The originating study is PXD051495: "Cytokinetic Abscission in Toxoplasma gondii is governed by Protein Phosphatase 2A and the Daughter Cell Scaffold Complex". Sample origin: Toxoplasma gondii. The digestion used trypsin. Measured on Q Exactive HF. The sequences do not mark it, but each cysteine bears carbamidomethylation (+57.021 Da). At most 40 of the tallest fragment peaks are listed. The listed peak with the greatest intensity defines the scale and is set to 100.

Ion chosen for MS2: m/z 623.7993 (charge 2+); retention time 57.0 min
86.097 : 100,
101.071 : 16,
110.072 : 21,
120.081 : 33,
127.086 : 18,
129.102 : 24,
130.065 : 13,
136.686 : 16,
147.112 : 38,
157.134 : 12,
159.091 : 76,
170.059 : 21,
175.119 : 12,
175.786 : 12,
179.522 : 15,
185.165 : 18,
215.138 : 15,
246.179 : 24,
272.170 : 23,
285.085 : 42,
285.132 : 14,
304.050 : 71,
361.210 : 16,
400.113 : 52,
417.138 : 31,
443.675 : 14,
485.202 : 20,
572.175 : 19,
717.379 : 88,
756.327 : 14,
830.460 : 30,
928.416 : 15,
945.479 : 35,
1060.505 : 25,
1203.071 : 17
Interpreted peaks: 147.112 -> y(1) +K, 246.179 -> y(2) +V, 361.210 -> y(3) +D, 717.379 -> y(7), 830.460 -> y(8) +I, 945.479 -> y(9) +D, 1060.505 -> y(10) +D, 417.138 -> b(3) +WDD, 129.102 -> y(1)-H2O, 86.097 -> L/I immonium, 159.091 -> W immonium
Rank 1: WDDIGGLEDVK [near certain]
Modified residues: none; Precursor error: -3.0 ppm; Share of listed intensity explained: 48%; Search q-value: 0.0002; Taxon: Toxoplasma gondii; Observed mass: 1245.584 Da; Order not shown by the fragments: G5-E8